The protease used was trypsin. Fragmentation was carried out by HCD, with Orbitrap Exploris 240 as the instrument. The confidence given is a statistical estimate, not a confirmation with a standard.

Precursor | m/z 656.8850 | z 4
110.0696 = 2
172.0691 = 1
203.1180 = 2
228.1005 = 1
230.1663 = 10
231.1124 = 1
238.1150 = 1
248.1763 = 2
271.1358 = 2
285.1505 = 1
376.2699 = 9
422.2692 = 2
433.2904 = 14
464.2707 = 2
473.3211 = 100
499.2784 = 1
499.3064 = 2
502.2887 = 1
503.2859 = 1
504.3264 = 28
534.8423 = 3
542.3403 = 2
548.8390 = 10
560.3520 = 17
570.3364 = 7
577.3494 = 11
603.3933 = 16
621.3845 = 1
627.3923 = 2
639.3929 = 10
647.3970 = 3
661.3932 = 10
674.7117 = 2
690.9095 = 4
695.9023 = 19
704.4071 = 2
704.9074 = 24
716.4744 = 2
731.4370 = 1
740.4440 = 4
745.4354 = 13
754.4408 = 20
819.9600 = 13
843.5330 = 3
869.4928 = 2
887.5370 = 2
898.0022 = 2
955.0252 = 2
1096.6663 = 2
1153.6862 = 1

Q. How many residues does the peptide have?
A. Peptide length = 20 residues.

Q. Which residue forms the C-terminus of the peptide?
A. Lysine (K).

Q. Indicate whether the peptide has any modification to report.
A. Yes, a TMT 6/10/11-plex tag on the N-terminus, a TMT 6/10/11-plex tag on K2 and a TMT 6/10/11-plex tag on K20.

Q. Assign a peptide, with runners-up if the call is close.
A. [+229.1629]-QK[+229.1629]QPGVGPASVMVGNLVAGK[+229.1629], confident

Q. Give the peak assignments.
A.
internal GN: 172.0691
internal VM-CO: 203.1180
tag ion: 230.1663
internal VM: 231.1124
internal VGN: 271.1358
internal GNL: 285.1505
y1: 376.2699
b3++: 422.2692
y2: 433.2904
b5++: 499.3064
y3: 504.3264
b6++: 548.8390
b7++: 577.3494
y4: 603.3933
b9++: 661.3932
b10-H2O++: 695.9023
b10++: 704.9074
y5: 716.4744
b11-H2O++: 745.4354
b11++: 754.4408
b12++: 819.9600
b3: 843.5330
b13++: 869.4928
y7: 887.5370
b14++: 898.0022
b15++: 955.0252
b6: 1096.6663
b7: 1153.6862

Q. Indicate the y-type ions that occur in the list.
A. y1, y2, y3, y4, y5 and y7.

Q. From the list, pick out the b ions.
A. b3, b5, b6, b7, b9, b10, b11, b12, b13, b14 and b15.

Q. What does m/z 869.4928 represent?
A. Identity of m/z 869.4928: b13++ - the first 13 residues (QKQPGVGPASVMV), charge 2+.